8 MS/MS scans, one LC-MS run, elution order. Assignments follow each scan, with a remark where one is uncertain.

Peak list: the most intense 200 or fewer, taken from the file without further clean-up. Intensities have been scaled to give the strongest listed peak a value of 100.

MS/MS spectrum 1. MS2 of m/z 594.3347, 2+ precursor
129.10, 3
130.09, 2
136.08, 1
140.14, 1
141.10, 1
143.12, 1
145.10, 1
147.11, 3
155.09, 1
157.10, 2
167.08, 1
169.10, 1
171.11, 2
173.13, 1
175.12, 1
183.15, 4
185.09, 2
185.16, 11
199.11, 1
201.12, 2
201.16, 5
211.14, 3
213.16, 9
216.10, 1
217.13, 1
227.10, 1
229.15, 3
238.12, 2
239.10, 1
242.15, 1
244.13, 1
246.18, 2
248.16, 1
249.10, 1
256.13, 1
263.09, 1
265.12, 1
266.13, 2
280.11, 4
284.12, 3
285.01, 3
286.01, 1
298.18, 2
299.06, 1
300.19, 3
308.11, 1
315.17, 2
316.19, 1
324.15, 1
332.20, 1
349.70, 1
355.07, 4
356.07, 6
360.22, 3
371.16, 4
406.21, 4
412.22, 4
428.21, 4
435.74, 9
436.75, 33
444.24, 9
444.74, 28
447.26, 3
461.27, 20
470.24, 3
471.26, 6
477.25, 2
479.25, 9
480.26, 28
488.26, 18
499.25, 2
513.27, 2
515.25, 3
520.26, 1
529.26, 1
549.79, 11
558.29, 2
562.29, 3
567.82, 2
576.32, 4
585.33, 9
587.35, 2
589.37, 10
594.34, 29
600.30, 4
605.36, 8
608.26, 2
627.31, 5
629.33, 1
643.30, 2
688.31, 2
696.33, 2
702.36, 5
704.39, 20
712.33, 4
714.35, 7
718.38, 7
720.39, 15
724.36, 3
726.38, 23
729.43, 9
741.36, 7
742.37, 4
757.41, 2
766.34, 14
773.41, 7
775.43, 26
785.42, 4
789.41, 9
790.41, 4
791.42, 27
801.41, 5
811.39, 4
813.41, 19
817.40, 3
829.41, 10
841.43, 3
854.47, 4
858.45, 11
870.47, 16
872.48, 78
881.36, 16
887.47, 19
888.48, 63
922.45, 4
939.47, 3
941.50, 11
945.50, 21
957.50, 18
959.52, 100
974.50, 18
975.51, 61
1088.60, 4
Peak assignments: -
Top hit: no confident match

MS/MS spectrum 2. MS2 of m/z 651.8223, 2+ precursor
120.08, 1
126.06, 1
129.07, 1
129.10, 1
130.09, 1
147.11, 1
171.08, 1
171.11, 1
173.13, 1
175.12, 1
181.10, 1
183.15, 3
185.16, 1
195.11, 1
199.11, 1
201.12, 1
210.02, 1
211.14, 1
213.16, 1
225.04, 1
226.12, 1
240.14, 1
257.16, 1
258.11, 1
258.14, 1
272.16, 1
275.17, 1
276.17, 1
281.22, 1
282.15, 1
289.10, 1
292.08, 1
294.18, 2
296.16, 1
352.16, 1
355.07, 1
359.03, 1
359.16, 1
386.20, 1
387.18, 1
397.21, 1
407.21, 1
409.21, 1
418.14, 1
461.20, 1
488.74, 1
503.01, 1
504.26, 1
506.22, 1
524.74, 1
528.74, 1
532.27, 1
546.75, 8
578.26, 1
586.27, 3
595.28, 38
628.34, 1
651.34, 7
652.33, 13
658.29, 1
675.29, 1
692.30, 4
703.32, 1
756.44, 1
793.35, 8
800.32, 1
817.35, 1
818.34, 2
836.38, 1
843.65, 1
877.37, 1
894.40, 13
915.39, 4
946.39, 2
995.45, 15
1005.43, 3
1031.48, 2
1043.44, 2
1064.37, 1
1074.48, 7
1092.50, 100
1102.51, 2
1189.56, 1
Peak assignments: {"147.11": "y1 +K", "532.27": "y4 +QQQ[+0.9840]", "692.30": "y5 +C[+57.0215]", "793.35": "y6 +T", "894.40": "y7 +T", "995.45": "y8 +T", "1092.50": "y9 +P", "546.75": "y9++", "1189.56": "y10 +P", "595.28": "y10++", "211.14": "b2 +LP", "129.10": "y1-H2O", "130.09": "y1-NH3", "258.14": "y2-H2O", "386.20": "y3-H2O", "877.37": "y7-NH3", "1074.48": "y9-H2O", "586.27": "y10-H2O++", "183.15": "a2", "171.11": "int(PT-CO)", "181.10": "int(PT-H2O)", "195.11": "int(PP)", "199.11": "int(PT)", "258.11": "int(QQ[+0.9840])", "289.10": "int(C[+57.0215]Q)", "296.16": "int(PPT)", "658.29": "int(PPTTTC[+57.0215])"}
Top hit: LPPTTTC[+57.0215]QQQ[+0.9840]K
Estimated confidence: 0.35
Other candidates: LPPTTTC[+57.0215]Q[+0.9840]QQK - 0.35; LPPTTTC[+57.0215]QQ[+0.9840]QK - 0.30
Localization is not certain.
Species: Homo sapiens

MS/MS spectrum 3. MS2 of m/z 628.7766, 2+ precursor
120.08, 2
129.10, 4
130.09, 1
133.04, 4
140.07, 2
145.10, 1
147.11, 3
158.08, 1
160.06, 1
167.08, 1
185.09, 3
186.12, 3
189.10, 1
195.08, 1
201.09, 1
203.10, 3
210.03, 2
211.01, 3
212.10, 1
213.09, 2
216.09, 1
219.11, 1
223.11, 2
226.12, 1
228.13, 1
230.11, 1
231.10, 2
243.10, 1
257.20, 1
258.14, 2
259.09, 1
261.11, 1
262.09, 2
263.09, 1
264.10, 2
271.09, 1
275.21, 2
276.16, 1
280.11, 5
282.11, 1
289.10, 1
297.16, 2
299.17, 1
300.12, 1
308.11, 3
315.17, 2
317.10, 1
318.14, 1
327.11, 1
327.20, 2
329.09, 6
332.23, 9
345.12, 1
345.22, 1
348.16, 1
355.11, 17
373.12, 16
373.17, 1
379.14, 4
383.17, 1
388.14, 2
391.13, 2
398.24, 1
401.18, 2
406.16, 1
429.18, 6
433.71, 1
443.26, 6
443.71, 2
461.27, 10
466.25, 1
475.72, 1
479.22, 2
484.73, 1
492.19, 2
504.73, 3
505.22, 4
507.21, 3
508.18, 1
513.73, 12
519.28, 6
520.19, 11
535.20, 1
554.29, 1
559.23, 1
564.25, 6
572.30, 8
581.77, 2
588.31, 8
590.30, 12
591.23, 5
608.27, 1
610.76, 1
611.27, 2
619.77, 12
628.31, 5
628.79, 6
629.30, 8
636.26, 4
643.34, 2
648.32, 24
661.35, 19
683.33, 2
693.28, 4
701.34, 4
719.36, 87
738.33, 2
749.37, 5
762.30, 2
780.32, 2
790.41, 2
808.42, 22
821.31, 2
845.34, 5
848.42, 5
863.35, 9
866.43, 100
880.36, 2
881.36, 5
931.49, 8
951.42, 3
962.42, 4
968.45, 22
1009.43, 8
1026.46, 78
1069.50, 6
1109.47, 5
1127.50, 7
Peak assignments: -
Top hit: no peptide assigned

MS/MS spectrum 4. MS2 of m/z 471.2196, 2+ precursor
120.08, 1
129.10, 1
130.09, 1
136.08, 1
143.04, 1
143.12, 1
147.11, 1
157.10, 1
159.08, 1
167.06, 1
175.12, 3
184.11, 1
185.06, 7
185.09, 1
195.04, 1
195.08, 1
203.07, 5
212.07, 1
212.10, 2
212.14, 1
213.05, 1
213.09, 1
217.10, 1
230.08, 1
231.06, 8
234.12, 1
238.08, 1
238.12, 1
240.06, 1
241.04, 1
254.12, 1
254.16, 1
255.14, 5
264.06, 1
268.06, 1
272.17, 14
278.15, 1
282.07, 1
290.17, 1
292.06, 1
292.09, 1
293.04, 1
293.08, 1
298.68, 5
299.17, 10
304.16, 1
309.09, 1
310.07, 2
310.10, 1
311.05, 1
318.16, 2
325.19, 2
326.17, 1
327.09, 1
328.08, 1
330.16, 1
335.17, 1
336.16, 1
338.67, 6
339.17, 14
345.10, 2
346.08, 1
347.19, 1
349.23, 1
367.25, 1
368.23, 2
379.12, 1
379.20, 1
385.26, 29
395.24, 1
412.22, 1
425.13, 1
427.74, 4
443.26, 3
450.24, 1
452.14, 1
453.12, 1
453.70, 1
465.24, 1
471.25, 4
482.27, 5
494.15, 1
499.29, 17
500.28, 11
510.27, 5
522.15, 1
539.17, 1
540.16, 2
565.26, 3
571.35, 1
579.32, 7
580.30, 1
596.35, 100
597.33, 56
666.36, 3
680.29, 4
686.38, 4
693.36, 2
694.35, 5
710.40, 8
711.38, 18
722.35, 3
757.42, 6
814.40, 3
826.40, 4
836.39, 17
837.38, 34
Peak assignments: {"175.12": "y1 +R", "272.17": "y2 +P", "385.26": "y3 +L", "500.28": "y4 +N[+0.9840]", "597.33": "y5 +P", "299.17": "y5++", "711.38": "y6 +N", "826.40": "y7 +D", "231.06": "b2 +DD", "345.10": "b3 +N", "254.16": "y2-H2O", "255.14": "y2-NH3", "367.25": "y3-H2O", "368.23": "y3-NH3", "482.27": "y4-H2O", "694.35": "y6-NH3", "213.05": "b2-H2O", "327.09": "b3-H2O", "328.08": "b3-NH3", "425.13": "b4-NH3", "539.17": "b5-H2O", "540.16": "b5-NH3", "203.07": "a2", "326.17": "int(PN[+0.9840]L)"}
Top hit: DDNPN[+0.9840]LPR
Estimated confidence: 0.75
Other candidates: DDN[+0.9840]PNLPR - 0.20
Localization is not certain.
Species: Homo sapiens

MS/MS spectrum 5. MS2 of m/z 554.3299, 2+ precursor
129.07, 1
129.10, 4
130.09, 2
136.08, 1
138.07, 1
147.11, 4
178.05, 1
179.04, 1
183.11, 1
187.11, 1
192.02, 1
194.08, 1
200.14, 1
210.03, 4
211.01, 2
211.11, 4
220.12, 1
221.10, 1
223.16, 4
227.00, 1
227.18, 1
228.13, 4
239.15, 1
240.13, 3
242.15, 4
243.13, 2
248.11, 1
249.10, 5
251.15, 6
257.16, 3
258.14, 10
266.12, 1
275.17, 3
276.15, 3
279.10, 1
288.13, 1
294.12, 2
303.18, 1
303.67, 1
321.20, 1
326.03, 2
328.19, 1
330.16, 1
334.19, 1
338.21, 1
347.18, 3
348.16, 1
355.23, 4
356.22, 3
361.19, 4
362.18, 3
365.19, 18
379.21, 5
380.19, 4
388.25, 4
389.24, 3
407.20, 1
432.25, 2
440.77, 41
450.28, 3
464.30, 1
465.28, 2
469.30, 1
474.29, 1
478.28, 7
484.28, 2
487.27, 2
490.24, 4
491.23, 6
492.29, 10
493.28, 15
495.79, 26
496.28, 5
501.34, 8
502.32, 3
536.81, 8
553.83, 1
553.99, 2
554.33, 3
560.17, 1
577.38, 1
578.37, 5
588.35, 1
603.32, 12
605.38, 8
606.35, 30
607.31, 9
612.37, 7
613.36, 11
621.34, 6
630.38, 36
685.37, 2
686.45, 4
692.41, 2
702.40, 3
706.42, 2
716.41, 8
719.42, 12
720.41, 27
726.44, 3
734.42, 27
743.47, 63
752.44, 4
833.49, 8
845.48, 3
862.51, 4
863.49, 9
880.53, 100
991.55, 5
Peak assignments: {"147.11": "y1 +K", "275.17": "y2 +Q", "388.25": "y3 +L", "501.34": "y4 +L", "630.38": "y5 +Q[+0.9840]", "743.47": "y6 +I", "880.53": "y7 +H", "440.77": "y7++", "228.13": "b2 +VQ", "365.19": "b3 +H", "478.28": "b4 +I", "720.41": "b6 +Q[+0.9840]L", "833.49": "b7 +L", "129.10": "y1-H2O", "130.09": "y1-NH3", "257.16": "y2-H2O", "258.14": "y2-NH3", "613.36": "y5-NH3", "726.44": "y6-NH3", "863.49": "y7-NH3", "432.25": "y7-NH3++", "991.55": "y8-NH3", "496.28": "y8-NH3++", "211.11": "b2-NH3", "347.18": "b3-H2O", "348.16": "b3-NH3", "702.40": "b6-H2O", "200.14": "a2", "450.28": "a4", "692.41": "a6", "554.33": "precursor++", "223.16": "int(HI-CO)", "227.18": "int(LL)", "242.15": "int(LQ)", "243.13": "int(IQ[+0.9840])", "251.15": "int(HI)", "266.12": "int(QH)", "355.23": "int(LLQ)", "356.22": "int(IQ[+0.9840]L)", "379.21": "int(QHI)", "380.19": "int(HIQ[+0.9840])", "469.30": "int(IQ[+0.9840]LL)", "484.28": "int(Q[+0.9840]LLQ)", "493.28": "int(HIQ[+0.9840]L)"}
Top hit: VQHIQ[+0.9840]LLQK
Estimated confidence: 0.98
Mass error: +0.4 ppm; Species: Homo sapiens

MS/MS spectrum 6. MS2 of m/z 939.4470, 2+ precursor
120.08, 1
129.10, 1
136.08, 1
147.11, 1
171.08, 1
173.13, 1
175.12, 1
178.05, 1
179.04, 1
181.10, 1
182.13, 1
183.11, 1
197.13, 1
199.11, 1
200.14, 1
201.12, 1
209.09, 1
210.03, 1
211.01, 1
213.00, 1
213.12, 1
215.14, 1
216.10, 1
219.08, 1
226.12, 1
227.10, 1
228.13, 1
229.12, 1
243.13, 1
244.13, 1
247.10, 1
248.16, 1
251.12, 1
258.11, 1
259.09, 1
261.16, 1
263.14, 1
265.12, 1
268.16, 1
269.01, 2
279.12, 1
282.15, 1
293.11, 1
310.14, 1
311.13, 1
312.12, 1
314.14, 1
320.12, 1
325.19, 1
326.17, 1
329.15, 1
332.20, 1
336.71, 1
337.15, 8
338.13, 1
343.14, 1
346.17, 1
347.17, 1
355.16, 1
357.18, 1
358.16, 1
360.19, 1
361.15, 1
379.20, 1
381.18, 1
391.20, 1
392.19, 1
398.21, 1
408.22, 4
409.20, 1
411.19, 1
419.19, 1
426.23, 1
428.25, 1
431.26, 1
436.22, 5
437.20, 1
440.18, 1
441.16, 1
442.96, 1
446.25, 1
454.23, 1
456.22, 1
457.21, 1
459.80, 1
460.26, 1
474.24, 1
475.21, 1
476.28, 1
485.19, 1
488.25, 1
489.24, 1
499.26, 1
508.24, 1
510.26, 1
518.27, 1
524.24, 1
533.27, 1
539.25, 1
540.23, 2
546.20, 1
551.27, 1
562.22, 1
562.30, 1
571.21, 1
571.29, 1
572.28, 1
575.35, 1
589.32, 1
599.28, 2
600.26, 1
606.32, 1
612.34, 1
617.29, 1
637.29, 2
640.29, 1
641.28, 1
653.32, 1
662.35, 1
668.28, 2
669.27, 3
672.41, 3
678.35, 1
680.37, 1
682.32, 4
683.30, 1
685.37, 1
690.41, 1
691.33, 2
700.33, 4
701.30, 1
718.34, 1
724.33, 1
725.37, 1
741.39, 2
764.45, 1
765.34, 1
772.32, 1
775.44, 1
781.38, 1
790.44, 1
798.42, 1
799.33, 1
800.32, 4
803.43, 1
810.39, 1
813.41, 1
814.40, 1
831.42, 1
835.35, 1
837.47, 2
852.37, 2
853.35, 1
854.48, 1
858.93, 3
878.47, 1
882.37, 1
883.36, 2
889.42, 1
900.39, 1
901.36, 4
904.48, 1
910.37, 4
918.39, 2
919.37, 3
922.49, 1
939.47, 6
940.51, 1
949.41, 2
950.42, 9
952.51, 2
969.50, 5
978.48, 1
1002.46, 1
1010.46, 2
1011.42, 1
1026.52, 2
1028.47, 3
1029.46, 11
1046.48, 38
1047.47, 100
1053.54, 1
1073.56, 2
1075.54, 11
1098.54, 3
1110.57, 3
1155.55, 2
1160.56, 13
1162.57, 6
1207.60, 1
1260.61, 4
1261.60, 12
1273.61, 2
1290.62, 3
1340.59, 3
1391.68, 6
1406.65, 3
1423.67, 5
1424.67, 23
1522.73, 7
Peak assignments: {"147.11": "y1 +K", "248.16": "y2 +T", "379.20": "y3 +M", "508.24": "y4 +E", "637.29": "y5 +E", "950.42": "y8 +PSQ[+0.9840]", "1047.47": "y9 +P", "524.24": "y9++", "1160.56": "y10 +L", "1261.60": "y11 +T", "1424.67": "y12 +Y", "227.10": "b2 +EP", "355.16": "b3 +Q", "454.23": "b4 +V", "718.34": "b6 +YT", "831.42": "b7 +L", "129.10": "y1-H2O", "835.35": "y7-H2O", "1029.46": "y9-H2O", "1406.65": "y12-H2O", "209.09": "b2-H2O", "337.15": "b3-H2O", "436.22": "b4-H2O", "599.28": "b5-H2O", "700.33": "b6-H2O", "813.41": "b7-H2O", "814.40": "b7-NH3", "199.11": "a2", "803.43": "a7", "197.13": "int(TL-H2O)", "200.14": "int(QV-CO)", "215.14": "int(TL)", "226.12": "int(PQ)", "228.13": "int(QV)", "259.09": "int(Q[+0.9840]E)", "263.14": "int(VY)", "265.12": "int(YT)", "282.15": "int(PPS)", "314.14": "int(PSQ[+0.9840])", "325.19": "int(PQV)", "391.20": "int(QVY)", "488.25": "int(PQVY)", "540.23": "int(PPSQ[+0.9840]E)", "669.27": "int(PPSQ[+0.9840]EE)", "136.08": "Y immonium"}
Top hit: EPQVYTLPPSQ[+0.9840]EEMTK
Estimated confidence: 0.80

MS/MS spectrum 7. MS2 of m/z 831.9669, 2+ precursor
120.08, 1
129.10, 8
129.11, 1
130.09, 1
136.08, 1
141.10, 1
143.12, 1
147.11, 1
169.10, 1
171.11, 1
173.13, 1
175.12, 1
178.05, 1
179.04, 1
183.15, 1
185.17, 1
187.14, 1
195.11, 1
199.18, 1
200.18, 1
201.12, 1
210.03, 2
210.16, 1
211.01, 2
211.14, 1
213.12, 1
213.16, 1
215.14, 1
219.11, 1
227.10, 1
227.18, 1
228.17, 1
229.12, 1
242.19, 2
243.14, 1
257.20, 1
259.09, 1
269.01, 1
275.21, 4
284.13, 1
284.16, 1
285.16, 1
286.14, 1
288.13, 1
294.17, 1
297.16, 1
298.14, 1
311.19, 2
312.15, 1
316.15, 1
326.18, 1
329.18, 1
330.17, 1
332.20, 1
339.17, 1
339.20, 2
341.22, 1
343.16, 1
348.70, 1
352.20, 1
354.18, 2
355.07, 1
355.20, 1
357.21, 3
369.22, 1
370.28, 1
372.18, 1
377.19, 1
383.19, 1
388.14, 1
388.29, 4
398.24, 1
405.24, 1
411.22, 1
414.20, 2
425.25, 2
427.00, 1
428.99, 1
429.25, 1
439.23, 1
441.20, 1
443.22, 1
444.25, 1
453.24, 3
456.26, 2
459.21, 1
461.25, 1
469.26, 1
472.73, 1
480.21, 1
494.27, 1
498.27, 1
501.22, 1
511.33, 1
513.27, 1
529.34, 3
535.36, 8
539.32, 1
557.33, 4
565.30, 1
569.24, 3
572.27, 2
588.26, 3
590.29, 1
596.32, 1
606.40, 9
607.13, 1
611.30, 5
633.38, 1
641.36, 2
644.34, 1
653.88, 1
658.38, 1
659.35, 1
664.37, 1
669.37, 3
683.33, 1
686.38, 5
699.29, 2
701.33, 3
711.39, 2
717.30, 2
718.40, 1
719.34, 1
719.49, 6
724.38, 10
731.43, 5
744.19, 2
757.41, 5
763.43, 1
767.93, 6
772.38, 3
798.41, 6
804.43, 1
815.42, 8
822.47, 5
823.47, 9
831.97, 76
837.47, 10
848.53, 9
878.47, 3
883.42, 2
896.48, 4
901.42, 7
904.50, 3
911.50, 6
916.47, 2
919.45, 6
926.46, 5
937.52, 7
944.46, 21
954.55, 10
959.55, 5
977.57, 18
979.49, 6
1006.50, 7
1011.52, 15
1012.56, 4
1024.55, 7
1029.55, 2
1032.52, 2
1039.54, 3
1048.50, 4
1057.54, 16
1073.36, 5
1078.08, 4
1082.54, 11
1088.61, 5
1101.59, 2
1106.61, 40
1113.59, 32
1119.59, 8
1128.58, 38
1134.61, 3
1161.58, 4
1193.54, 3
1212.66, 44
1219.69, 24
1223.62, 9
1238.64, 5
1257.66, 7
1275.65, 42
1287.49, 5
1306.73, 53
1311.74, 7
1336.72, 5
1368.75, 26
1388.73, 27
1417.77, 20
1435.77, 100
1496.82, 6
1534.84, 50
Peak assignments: {"147.11": "y1 +K", "275.21": "y2 +K", "388.29": "y3 +L", "535.36": "y4 +F", "606.40": "y5 +A", "719.49": "y6 +I", "848.53": "y7 +E", "977.57": "y8 +E", "1106.61": "y9 +Q[+0.9840]", "1219.69": "y10 +L", "1306.73": "y11 +S", "1435.77": "y12 +E", "1534.84": "y13 +V", "767.93": "y13++", "228.17": "b2 +KV", "357.21": "b3 +E", "557.33": "b5 +SL", "686.38": "b6 +Q[+0.9840]", "815.42": "b7 +E", "944.46": "b8 +E", "472.73": "b8++", "1057.54": "b9 +I", "1128.58": "b10 +A", "1275.65": "b11 +F", "1388.73": "b12 +L", "129.10": "y1-H2O", "130.09": "y1-NH3", "257.20": "y2-H2O", "370.28": "y3-H2O", "1417.77": "y12-H2O", "210.16": "b2-H2O", "211.14": "b2-NH3", "339.20": "b3-H2O", "539.32": "b5-H2O", "200.18": "a2", "529.34": "a5", "658.38": "a6", "916.47": "a8", "1029.55": "a9", "823.47": "precursor-NH3++", "831.97": "precursor++", "173.13": "int(SL-CO)", "201.12": "int(SL)", "215.14": "int(LQ[+0.9840]-CO)", "219.11": "int(AF)", "229.12": "int(VE)", "242.19": "int(LK)", "243.14": "int(LQ[+0.9840])", "259.09": "int(Q[+0.9840]E)", "298.14": "int(VES-H2O)", "312.15": "int(ESL-H2O)", "316.15": "int(VES)", "330.17": "int(ESL)", "332.20": "int(IAF)", "372.18": "int(LQ[+0.9840]E)", "388.14": "int(Q[+0.9840]EE)", "459.21": "int(ESLQ[+0.9840])", "501.22": "int(LQ[+0.9840]EE)", "120.08": "F immonium"}
Top hit: KVESLQ[+0.9840]EEIAFLKK
Estimated confidence: 0.99
Mass error: -2.8 ppm; Species: Homo sapiens

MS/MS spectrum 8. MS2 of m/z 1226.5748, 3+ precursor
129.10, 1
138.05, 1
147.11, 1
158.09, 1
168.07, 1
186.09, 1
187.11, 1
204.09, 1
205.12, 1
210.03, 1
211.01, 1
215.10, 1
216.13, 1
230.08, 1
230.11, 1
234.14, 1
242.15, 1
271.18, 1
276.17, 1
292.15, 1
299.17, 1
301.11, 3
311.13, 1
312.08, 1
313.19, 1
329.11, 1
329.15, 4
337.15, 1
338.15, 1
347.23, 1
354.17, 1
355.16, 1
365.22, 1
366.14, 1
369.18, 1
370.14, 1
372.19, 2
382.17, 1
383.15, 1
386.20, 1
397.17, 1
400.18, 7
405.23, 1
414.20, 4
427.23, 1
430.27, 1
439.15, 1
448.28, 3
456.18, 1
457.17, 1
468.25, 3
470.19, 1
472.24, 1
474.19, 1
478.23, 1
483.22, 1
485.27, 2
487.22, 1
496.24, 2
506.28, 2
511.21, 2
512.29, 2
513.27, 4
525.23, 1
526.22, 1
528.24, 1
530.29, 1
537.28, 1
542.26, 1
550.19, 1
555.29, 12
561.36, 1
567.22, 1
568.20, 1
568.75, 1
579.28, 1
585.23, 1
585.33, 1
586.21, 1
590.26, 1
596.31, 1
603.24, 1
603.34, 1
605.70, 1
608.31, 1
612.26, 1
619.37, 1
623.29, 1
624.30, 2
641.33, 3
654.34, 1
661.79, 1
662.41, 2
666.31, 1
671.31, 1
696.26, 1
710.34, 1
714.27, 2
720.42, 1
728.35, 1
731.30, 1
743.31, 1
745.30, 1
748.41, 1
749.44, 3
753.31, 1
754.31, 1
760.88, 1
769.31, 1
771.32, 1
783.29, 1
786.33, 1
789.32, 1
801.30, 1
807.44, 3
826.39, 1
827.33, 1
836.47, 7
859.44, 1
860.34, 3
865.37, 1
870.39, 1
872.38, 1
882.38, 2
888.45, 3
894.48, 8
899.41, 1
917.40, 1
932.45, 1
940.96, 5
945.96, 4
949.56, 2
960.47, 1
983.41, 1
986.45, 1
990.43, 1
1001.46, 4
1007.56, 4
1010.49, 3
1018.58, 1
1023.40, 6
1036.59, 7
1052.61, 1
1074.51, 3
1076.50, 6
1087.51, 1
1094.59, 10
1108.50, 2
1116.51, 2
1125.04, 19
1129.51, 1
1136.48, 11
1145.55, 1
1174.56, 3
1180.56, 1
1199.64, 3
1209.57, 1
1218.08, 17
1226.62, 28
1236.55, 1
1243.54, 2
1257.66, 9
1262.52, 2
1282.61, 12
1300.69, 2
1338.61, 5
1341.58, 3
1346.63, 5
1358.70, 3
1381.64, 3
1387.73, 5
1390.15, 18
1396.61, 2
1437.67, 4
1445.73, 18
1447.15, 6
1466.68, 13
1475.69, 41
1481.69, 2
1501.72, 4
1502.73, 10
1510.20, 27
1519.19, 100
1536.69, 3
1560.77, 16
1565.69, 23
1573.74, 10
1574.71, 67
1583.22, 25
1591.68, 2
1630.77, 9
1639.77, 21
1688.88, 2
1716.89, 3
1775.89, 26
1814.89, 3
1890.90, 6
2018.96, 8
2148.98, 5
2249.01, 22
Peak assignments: -
Top hit: no confident match

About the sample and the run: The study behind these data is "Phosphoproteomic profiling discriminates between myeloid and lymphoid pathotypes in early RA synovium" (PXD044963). The sample under study is from Homo sapiens. Recorded for this sample: material: synovial tissue biopsy; clinical group: rheumatoid arthritis, myeloid pathotype; treatment: none (treatment-naive); extract: total proteome. Digestion enzyme: trypsin. MS used: Q Exactive.